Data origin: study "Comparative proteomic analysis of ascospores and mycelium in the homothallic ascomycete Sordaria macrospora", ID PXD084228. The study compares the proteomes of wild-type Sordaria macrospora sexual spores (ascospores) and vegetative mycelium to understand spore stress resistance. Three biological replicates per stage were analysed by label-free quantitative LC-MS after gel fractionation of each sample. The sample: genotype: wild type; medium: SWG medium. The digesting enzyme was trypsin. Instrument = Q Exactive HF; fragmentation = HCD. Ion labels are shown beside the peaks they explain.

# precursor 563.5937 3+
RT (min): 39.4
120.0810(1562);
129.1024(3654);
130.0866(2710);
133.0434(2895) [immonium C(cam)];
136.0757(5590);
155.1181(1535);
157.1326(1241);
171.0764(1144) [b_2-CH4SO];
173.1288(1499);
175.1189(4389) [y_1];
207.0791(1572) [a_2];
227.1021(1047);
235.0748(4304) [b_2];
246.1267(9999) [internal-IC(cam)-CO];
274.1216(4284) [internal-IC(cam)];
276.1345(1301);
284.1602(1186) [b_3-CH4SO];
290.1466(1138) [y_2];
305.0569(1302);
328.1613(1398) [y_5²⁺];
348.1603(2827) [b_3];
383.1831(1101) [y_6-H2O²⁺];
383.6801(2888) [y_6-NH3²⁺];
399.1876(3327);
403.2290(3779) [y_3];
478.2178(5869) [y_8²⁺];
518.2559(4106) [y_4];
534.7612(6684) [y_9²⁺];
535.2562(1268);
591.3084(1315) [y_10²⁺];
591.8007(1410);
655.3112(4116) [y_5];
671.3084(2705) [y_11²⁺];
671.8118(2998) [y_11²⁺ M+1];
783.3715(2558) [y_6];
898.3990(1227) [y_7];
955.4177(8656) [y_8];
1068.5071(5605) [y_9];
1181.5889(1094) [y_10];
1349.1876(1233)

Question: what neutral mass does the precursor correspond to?
The expression (m/z − 1.00728) × 3 evaluates to 1687.759 Da.

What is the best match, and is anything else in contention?
M(ox)SIC(cam)ILGDQHDIDR [99%]

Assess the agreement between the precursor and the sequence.
m/z calculated: 563.5959. Resulting error: -3.9 ppm.

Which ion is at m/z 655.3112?
The ion observed at m/z 655.3112 is y_5. It represents the last 5 residues (HDIDR), charge 1+.

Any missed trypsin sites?
There are none.

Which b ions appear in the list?
b2 and b3.